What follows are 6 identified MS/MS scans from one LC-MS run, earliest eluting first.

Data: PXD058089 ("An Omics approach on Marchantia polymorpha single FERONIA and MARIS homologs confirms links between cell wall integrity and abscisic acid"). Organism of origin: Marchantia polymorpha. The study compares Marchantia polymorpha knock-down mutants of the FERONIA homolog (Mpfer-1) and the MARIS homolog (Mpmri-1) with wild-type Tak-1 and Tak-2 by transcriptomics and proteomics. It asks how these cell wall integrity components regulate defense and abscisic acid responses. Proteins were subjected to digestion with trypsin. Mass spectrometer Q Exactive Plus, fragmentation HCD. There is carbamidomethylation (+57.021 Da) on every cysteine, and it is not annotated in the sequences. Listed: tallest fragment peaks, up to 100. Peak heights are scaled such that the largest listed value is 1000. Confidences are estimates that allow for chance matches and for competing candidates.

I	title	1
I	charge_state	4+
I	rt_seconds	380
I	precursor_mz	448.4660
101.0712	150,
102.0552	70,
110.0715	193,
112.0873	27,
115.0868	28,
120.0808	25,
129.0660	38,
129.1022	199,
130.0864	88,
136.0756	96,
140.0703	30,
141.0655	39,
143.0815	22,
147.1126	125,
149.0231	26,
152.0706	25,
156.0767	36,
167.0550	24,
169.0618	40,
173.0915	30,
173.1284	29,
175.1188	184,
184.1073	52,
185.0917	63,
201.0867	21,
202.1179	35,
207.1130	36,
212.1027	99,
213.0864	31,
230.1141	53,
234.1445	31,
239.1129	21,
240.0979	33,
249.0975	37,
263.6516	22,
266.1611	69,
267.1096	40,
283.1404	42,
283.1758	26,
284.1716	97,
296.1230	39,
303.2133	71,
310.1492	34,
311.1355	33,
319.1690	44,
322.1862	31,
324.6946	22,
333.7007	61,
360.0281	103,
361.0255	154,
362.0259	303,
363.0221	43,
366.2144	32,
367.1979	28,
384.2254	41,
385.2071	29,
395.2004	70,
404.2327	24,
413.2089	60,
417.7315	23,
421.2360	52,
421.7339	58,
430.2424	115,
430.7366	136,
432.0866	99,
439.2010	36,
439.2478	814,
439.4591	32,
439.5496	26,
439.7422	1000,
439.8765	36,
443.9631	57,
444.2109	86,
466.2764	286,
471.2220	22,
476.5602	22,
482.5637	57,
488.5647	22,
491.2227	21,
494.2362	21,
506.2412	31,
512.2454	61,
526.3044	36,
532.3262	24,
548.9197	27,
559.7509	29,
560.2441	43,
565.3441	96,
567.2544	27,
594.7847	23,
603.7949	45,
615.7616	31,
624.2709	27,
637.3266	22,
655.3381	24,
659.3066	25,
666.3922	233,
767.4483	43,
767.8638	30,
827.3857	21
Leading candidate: QGAAEQHKNGDELEHK
How sure: 0.99
Not ruled out: none
Mods: none
Explained intensity: 27%
Residues whose order the peaks leave open: Q1-A3, E5-Q6, H7-K8, G10-D11
Identified fragments: y1-H2O (129.1022) | imm. H (110.0715) | a1 (101.0712) | y1 (147.1126) | y2 (284.1716) | y1-NH3 (130.0864) | p-NH3 4+ (444.2109) | imm. E (102.0552) | y3-H2O (395.2004) | y2-H2O (266.1611) | y13 3+ (512.2454) | y3 (413.2089) | p-H2O 4+ (443.9631) | y10 2+ (603.7949) | y5-H2O 2+ (319.1690) | b11-NH3 2+ (560.2441) | b2-NH3 (169.0618) | y3 2+ (207.1130) | y4 (526.3044) | b4-H2O (310.1492) | b3-NH3 (240.0979) | b4-NH3 (311.1355) | y13 2+ (767.8638) | b11-H2O 2+ (559.7509) | b15 3+ (548.9197) | b12-H2O 2+ (624.2709) | b6-H2O (567.2544) | y11-NH3 2+ (659.3066) | y5 (655.3381) | y10-H2O 2+ (594.7847) | y8 2+ (471.2220) | y4 2+ (263.6516) | y5-H2O (637.3266) | y12 3+ (488.5647) | y7 (827.3857) | b3-H2O (239.1129)

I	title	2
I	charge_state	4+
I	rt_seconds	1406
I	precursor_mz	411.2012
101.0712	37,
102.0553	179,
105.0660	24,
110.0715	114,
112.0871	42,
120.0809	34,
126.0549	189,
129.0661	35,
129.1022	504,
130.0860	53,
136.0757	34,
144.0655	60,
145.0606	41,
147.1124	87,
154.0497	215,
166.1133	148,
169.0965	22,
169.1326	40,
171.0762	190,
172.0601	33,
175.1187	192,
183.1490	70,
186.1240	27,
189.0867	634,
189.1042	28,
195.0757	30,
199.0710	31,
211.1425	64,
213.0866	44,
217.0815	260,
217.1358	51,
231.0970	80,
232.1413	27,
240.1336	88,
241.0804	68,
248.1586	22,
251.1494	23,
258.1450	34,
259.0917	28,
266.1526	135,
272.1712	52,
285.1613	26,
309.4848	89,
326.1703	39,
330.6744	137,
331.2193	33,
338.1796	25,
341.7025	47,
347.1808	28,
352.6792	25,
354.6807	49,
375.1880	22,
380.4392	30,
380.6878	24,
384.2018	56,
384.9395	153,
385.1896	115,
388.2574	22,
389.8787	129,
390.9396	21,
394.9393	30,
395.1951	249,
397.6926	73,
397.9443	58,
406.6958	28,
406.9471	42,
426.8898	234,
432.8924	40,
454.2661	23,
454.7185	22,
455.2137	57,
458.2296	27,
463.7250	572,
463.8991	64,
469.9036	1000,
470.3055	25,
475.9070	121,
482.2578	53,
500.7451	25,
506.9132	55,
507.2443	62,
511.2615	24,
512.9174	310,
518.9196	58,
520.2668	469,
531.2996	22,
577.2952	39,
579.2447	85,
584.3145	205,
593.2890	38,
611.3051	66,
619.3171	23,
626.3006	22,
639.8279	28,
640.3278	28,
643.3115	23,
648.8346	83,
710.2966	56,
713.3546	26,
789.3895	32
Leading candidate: SEEEKLHEEAERR
How sure: 0.99
Not ruled out: none
Mods: none
Explained intensity: 48%
Residues whose order the peaks leave open: A10-E11
Identified fragments: a2 (189.0867) | y7 2+ (463.7250) | y8 2+ (520.2668) | b2 (217.0815) | y6 2+ (395.1951) | y9 2+ (584.3145) | y1 (175.1187) | imm. E (102.0553) | y2 2+ (166.1133) | y5 2+ (330.6744) | y4 2+ (266.1526) | y9 3+ (389.8787) | y11 3+ (475.9070) | imm. H (110.0715) | y7 3+ (309.4848) | internal EK-H2O (240.1336) | y10 2+ (648.8346) | internal EE-CO (231.0970) | internal EE-H2O (241.0804) | y12 3+ (518.9196) | y7-NH3 2+ (455.2137) | p-NH3 4+ (406.9471) | imm. R-NH3 (112.0871) | y10 3+ (432.8924) | internal EK (258.1450) | y2 (331.2193) | y6 (789.3895) | b2-H2O (199.0710) | y10-NH3 2+ (640.3278) | internal EE (259.0917) | y10-H2O 2+ (639.8279) | p-H2O 4+ (406.6958) | y8 3+ (347.1808) | y11 2+ (713.3546) | y8-H2O 2+ (511.2615) | y5-NH3 (643.3115) | internal LH (251.1494) | y4 (531.2996) | y7-H2O 2+ (454.7185)

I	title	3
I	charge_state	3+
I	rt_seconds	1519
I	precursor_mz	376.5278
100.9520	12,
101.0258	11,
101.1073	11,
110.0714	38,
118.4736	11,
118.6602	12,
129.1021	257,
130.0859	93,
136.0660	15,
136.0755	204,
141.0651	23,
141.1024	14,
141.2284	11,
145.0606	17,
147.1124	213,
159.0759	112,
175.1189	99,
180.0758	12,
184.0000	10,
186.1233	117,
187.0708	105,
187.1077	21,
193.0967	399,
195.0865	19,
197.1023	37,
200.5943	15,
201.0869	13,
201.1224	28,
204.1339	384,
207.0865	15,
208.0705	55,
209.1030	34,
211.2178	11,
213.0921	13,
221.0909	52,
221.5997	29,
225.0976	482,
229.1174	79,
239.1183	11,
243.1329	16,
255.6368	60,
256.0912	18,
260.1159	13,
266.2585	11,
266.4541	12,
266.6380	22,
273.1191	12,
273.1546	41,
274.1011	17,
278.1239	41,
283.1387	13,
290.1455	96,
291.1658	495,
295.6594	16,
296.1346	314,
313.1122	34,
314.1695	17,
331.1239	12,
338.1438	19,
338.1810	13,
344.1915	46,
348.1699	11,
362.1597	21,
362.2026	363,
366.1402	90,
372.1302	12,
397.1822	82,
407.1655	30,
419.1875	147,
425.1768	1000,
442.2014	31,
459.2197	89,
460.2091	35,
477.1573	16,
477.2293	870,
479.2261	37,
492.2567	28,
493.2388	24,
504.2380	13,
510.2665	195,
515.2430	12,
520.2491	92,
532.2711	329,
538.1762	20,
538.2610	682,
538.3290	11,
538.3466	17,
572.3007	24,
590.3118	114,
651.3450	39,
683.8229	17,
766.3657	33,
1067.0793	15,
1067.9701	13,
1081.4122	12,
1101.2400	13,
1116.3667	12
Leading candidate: SHAEILDASGK
How sure: 0.99
Not ruled out: none
Mods: none
Explained intensity: 75%
Residues whose order the peaks leave open: S1-H2
Identified fragments: b4 (425.1768) | y5 (477.2293) | b5 (538.2610) | y3 (291.1658) | b2 (225.0976) | y2 (204.1339) | y4 (362.2026) | b3 (296.1346) | y1-H2O (129.1021) | y1 (147.1124) | a5 (510.2665) | y2-H2O (186.1233) | y6 (590.3118) | internal AS (159.0759) | internal DA (187.0708) | y1-NH3 (130.0859) | b5-H2O (520.2491) | y5-H2O (459.2197) | a4 (397.1822) | internal LD (229.1174) | y4-H2O (344.1915) | b3-H2O (278.1239) | y3-H2O (273.1546) | b6 (651.3450) | imm. H (110.0714) | a2 (197.1023) | internal HA (209.1030) | b7 (766.3657) | b4-H2O (407.1655) | internal LD-CO (201.1224) | y6-H2O (572.3007) | internal AS-H2O (141.0651) | y2-NH3 (187.1077) | internal HAE (338.1438) | internal DAS-H2O (256.0912) | internal DAS (274.1011) | internal AEI (314.1695) | internal SG (145.0606) | y6 2+ (295.6594) | internal EI (243.1329) | b2-H2O (207.0865) | b4 2+ (213.0921) | internal AE (201.0869) | internal DASG (331.1239) | imm. K (101.1073) | y5 2+ (239.1183)

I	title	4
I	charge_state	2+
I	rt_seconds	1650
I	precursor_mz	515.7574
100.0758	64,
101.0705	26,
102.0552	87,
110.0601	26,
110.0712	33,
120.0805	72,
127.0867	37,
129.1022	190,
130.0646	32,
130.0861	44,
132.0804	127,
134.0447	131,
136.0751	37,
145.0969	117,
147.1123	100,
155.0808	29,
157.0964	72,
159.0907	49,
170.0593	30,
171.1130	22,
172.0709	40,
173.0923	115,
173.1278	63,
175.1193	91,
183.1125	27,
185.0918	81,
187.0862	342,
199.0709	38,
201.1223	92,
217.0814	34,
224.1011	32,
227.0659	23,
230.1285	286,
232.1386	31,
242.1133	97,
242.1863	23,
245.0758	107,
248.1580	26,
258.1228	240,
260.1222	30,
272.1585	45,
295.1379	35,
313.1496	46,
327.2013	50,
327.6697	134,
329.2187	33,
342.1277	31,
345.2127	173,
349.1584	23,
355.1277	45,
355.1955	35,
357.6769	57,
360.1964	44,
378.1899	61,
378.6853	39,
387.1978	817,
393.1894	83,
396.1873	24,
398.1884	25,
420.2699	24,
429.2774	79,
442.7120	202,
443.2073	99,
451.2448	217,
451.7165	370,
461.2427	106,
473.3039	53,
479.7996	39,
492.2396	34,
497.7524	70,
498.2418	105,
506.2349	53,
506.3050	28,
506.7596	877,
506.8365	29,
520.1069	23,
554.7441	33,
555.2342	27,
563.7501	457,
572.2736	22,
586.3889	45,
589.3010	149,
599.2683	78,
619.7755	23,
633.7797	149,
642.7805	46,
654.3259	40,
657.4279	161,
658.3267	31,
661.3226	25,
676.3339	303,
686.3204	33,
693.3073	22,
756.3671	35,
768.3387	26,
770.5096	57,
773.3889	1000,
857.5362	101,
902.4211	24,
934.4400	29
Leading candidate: AWPSQTQGR
How sure: 0.99
Not ruled out: none
Mods: none
Explained intensity: 35%
Residues whose order the peaks leave open: A1-W2
Identified fragments: y7 (773.3889) | y7 2+ (387.1978) | y6 (676.3339) | a2 (230.1285) | b2 (258.1228) | y5 (589.3010) | y4 (461.2427) | y1 (175.1193) | internal PS (185.0918) | internal PS-CO (157.0964) | y7-H2O 2+ (378.1899) | imm. W (159.0907) | internal PSQ (313.1496) | y3 (360.1964) | y7-NH3 2+ (378.6853) | internal PSQ-H2O (295.1379) | y7-NH3 (756.3671) | y6-H2O (658.3267) | y2 (232.1386) | imm. Q (101.0705) | y5-NH3 (572.2736)
Looks chimeric with: ATSLALKPTK/2 at m/z 515.32, with y1 (147.1123) | b2 (173.0923) | y2 (248.1580) | b3 (260.1222) | y3 (345.2127) | y4 (473.3039) | y5 (586.3889) | y6 (657.4279) | y7 (770.5096) | y8 (857.5362)

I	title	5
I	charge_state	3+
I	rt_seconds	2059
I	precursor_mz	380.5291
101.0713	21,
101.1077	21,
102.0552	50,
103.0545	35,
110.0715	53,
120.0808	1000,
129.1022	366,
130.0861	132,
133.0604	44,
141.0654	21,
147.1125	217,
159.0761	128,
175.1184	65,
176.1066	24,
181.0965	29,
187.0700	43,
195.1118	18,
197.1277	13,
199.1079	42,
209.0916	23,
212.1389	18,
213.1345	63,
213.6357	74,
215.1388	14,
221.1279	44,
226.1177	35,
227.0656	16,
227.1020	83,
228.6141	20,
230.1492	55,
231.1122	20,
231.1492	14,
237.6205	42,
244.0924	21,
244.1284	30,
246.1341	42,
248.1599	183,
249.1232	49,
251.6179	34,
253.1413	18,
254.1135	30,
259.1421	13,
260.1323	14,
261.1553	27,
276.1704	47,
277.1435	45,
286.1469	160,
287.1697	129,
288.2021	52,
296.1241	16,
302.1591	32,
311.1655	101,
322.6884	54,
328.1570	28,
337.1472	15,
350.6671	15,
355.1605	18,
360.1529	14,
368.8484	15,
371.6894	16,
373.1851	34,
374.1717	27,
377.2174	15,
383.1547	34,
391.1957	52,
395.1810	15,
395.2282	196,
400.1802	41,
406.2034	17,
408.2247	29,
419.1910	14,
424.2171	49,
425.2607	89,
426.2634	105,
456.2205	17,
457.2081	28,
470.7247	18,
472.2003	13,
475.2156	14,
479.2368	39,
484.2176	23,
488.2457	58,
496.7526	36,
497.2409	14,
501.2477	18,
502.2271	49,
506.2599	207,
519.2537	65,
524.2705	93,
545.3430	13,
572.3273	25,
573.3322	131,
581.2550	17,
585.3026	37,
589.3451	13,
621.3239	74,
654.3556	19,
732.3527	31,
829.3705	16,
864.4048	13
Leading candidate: FKDQPEFTK
How sure: 0.99
Not ruled out: none
Mods: none
Explained intensity: 62%
Residues whose order the peaks leave open: none
Identified fragments: imm. F (120.0808) | y1-H2O (129.1022) | y1 (147.1125) | y4-H2O (506.2599) | y3 (395.2282) | y2 (248.1599) | y1-NH3 (130.0861) | y5 2+ (311.1655) | y4 (524.2705) | internal PE (227.1020) | y5 (621.3239) | b4 (519.2537) | y8-NH3 2+ (488.2457) | y2-H2O (230.1492) | b3 (391.1957) | imm. E (102.0552) | internal FT (249.1232) | b4-NH3 (502.2271) | b2 (276.1704) | internal FT-CO (221.1279) | internal PE-CO (199.1079) | y8 2+ (496.7526) | internal QP (226.1177) | b4-NH3 2+ (251.6179) | y5-H2O 2+ (302.1591) | y6-NH3 (732.3527) | internal KD (244.1284) | b3-NH3 (374.1717) | internal PE-H2O (209.0916) | internal DQ (244.0924) | imm. K (101.1077) | imm. Q (101.0713) | internal FT-H2O (231.1122) | internal QPE (355.1605) | b4-H2O (501.2477) | internal QPE-H2O (337.1472) | y3-H2O (377.2174) | b8 2+ (497.2409) | b4 2+ (260.1323) | internal PEFT (475.2156) | y7 (864.4048) | b2-NH3 (259.1421)

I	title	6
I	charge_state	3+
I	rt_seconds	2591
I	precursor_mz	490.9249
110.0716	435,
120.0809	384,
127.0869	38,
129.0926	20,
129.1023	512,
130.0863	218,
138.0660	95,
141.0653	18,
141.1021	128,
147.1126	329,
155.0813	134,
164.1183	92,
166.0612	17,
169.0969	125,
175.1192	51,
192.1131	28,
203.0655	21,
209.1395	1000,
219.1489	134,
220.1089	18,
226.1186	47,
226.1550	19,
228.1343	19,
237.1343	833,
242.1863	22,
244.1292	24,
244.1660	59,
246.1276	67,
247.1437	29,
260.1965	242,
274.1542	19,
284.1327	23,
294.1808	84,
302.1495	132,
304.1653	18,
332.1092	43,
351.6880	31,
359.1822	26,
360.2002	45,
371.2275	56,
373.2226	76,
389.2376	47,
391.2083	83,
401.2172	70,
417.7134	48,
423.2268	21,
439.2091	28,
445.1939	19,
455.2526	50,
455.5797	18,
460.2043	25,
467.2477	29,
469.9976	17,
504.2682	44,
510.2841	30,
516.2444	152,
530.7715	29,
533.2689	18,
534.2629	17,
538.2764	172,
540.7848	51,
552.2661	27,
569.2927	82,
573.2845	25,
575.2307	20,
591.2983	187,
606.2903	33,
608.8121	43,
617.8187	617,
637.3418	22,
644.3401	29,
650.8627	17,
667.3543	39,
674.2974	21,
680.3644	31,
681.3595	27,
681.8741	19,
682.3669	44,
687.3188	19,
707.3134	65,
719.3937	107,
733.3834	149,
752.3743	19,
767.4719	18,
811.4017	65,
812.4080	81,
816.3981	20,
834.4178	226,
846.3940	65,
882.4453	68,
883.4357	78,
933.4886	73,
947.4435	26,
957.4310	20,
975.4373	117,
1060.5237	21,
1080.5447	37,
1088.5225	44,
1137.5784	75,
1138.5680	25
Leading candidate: HVPGFVDKSDELK
How sure: 0.99
Not ruled out: none
Mods: none
Explained intensity: 75%
Residues whose order the peaks leave open: none
Identified fragments: a2 (209.1395) | b2 (237.1343) | y11 2+ (617.8187) | y1-H2O (129.1023) | imm. H (110.0716) | imm. F (120.0809) | y1 (147.1126) | y2 (260.1965) | y7 (834.4178) | y1-NH3 (130.0863) | y5 (591.2983) | b5 (538.2764) | internal PGFVD (516.2444) | internal PG (155.0813) | internal FV-CO (219.1489) | internal PGF (302.1495) | y6 (719.3937) | b4 (391.2083) | y10 2+ (569.2927) | y10 (1137.5784) | y8 (933.4886) | internal VPGF (401.2172) | y3-H2O (371.2275) | y9 2+ (540.7848) | y7 2+ (417.7134) | y3 (389.2376) | y6 2+ (360.2002) | y4 (504.2682) | internal SDE (332.1092) | y11-H2O 2+ (608.8121) | y12 2+ (667.3543) | internal PG-CO (127.0869) | b11 2+ (606.2903) | y6-NH3 2+ (351.6880) | a5 (510.2841) | internal FV (247.1437) | internal PGFVDK (644.3401) | y8 2+ (467.2477) | internal KSDE (460.2043) | y5-H2O (573.2845) | internal DK (244.1292) | y2-H2O (242.1863) | b6 (637.3418) | internal SD (203.0655) | internal SDEL (445.1939) | b7 (752.3743) | internal GFV (304.1653)